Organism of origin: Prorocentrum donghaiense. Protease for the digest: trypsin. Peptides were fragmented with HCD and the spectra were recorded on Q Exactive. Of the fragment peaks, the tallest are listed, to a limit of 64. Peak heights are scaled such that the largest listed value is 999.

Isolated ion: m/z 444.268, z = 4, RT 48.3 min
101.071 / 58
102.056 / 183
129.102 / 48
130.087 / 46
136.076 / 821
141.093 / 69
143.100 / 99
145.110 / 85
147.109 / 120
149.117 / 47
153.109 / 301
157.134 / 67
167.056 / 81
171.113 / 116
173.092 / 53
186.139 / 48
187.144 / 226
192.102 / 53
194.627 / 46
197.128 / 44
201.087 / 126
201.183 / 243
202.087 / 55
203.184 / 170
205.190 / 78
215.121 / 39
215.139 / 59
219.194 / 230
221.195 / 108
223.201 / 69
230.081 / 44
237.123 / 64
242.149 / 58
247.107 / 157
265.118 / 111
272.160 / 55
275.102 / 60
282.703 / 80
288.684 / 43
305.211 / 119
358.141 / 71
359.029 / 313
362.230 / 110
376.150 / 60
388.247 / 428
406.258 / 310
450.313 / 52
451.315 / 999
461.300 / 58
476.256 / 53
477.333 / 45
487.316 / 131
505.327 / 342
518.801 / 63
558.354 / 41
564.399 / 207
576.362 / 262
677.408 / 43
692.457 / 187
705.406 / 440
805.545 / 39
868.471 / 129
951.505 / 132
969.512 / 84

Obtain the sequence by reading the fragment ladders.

The precursor's neutral mass is 1773.043 Da, given m/z 444.268 and charge 4+.

y-ion series, C-terminus onward, starting at 19.018 (water plus a proton):
y1 451.315: +432.297 = K(+304.21)
y2 564.399: +113.084 = L/I
y ion 692.457: +128.058 = possibly Q, or A + G
y ion 805.545: +113.088 = L/I
The whole peptide (MH+) lies 968.51 above the last y ion, matching an unresolved gap

b series read N-terminus first; origin at a proton (1.007):
b1 406.258: +405.251 = T with the terminal +304.21
b2 505.327: +99.069 = V
b3 576.362: +71.035 = A
b4 705.406: +129.044 = E
b5 868.471: +163.065 = Y
b6 969.512: +101.041 = T

From these steps alone: (itraq8)-TVAEYTL(128.058 Da)LK(itraq8). L = Leu or Ile.

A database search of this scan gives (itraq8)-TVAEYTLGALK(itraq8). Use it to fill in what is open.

The gap of 128.058 is GA, calculated 128.059.
The peptide's calculated mass is 1773.050 Da.

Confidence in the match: firm
Annotation:
immonium E	102.056
immonium Y	136.076
int(VA)	171.113
int(AE-CO)	173.092
int(TL-CO)	187.144
int(TL-H2O)	197.128
int(AE)	201.087
int(TL)	215.139
int(YT-CO)	237.123
int(LGA)	242.149
int(YT-H2O)	247.107
int(YT)	265.118
int(TLG)	272.160
y2++	282.703
whole tag	305.211
b1	406.258
y1	451.315
a2	477.333
b2-H2O	487.316
b2	505.327
b3-H2O	558.354
y2	564.399
b3	576.362
a4	677.408
y4	692.457
b4	705.406
y5	805.545
b5	868.471
b6-H2O	951.505
b6	969.512